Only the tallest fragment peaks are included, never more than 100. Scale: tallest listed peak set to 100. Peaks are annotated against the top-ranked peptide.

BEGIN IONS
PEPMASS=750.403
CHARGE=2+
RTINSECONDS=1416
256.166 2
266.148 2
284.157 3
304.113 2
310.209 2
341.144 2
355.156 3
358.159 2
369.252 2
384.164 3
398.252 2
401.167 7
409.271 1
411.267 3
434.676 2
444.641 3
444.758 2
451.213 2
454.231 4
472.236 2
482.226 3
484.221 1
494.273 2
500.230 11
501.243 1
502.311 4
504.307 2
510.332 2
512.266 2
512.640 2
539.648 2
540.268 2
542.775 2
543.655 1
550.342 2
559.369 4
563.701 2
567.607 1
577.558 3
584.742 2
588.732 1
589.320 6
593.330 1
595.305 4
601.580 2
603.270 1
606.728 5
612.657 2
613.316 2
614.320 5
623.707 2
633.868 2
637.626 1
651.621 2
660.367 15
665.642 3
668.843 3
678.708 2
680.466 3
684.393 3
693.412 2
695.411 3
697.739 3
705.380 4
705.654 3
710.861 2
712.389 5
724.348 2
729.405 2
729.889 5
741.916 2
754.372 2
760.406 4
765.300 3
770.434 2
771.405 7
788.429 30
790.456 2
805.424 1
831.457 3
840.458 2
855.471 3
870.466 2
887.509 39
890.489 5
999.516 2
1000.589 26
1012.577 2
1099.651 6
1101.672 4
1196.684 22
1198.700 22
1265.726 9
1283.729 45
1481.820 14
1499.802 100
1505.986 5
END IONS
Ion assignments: {"502.311": "y5", "660.367": "y7 +AS", "788.429": "y8 +Q", "887.509": "y9 +V", "1000.589": "y10 +I", "1099.651": "y11 +V", "550.342": "y11^2+", "1283.729": "y13 +SP", "304.113": "b3 +TDS", "401.167": "b4 +P", "500.230": "b5 +V", "613.316": "b6 +I", "712.389": "b7 +V", "840.458": "b8 +Q", "770.434": "y8-H2O", "771.405": "y8-NH3", "870.466": "y9-NH3", "1265.726": "y13-H2O", "633.868": "y13-NH3^2+", "482.226": "b5-H2O", "595.305": "b6-H2O", "668.843": "b14-NH3^2+", "472.236": "a5", "684.393": "a7"}
Candidate sequences:
1. TDSPVIVQASAGARK: secure, 99%
Molecular formula: C63H110N20O22
Calculated mass: 1498.8104 Da
Share of listed intensity explained: 42%
Backbone bonds with an ion: 8 of 14
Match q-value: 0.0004
Neutral mass: 1498.791 Da
Order taken from the database: T1-D2, A9-S10, A11-K15

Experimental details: Enzyme used for proteolysis: trypsin. Source instrument: timsTOF Pro.